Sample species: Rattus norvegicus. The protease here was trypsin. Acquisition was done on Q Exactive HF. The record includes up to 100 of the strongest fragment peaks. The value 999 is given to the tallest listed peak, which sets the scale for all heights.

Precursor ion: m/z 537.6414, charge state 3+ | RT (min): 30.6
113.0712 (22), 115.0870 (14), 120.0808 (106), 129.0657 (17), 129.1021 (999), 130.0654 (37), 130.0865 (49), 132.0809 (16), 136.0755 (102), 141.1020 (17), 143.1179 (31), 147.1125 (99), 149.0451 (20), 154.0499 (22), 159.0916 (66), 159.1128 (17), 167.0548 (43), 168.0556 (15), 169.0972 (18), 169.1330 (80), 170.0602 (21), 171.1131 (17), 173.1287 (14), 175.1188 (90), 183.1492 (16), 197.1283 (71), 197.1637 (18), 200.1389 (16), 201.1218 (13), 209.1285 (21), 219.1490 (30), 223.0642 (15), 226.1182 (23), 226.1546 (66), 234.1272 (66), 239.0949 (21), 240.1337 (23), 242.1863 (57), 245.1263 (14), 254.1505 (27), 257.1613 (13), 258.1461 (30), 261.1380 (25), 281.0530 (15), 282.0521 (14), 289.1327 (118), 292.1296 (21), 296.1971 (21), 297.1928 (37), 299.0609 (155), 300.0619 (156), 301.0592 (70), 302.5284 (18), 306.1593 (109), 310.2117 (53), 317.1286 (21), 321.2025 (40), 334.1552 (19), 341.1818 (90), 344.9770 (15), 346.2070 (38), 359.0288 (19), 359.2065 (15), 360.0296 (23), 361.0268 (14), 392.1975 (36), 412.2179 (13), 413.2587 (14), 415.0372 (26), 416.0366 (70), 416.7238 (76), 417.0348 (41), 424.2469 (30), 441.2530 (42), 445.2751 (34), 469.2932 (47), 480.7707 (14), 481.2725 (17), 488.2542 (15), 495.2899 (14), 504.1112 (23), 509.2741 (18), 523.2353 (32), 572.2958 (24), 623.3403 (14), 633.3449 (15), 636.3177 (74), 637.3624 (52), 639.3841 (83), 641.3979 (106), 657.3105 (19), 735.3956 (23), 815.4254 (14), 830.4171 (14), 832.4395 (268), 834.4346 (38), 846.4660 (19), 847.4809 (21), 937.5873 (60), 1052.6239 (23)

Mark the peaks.
immonium F (120.0808), y1-H2O (129.1021), y1-NH3 (130.0865), y1 (147.1125), immonium W (159.0916), y2-H2O (257.1613), y2-NH3 (258.1461), a2 (306.1593), y6²⁺ (321.2025), b2 (334.1552), y3 (346.2070), y4 (445.2751), y9²⁺ (469.2932), b11²⁺ (633.3449), y12²⁺ (639.3841), y6 (641.3979), b5-NH3 (657.3105), y9 (937.5873), y10 (1052.6239)

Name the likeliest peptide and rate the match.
{"WFPKDPAKPVVAQK": "confident"}